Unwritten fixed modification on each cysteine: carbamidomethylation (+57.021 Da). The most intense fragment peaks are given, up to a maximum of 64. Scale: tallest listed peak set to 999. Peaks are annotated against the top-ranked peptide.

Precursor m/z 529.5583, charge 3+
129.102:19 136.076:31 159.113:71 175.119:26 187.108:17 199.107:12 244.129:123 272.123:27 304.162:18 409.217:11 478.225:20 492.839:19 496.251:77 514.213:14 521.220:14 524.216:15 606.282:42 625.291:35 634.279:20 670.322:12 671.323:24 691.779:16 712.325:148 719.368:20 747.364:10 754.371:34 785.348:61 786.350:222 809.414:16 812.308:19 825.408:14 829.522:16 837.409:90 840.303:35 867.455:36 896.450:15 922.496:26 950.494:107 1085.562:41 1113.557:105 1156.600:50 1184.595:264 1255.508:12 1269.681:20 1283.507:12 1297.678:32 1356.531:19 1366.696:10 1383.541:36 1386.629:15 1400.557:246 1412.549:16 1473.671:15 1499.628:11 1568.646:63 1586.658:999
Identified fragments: 175.119 [y1], 304.162 [y2], 634.279 [y5], 747.364 [y6], 1400.557 [y12], 1499.628 [y13], 187.108 [b2], 840.303 [b8], 1283.507 [b12], 1412.549 [b13], 1383.541 [y12-NH3], 691.779 [y12-H2O++], 159.113 [a2], 812.308 [a8], 1255.508 [a12], 1586.658 [parent]
Candidates:
1. SVTEQGAELSNEER and a calcium ion in place of two protons (+37.947 Da), position not fixed by the fragments	40%

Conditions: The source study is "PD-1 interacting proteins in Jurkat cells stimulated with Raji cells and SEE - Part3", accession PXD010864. organism=Homo sapiens. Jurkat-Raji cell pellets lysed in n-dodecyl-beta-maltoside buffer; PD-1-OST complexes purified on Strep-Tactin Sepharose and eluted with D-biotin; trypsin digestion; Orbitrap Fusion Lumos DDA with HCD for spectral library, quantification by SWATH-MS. Experimental condition: strain: Jurkat T cells with Raji B cells; material: cell lysate; extract: Strep-Tactin affinity purification of PD-1 complexes. Protein cleavage by trypsin. Spectrometer: Orbitrap Fusion Lumos. Fragment peaks have been charge-reduced to 1+ wherever their charge could be determined.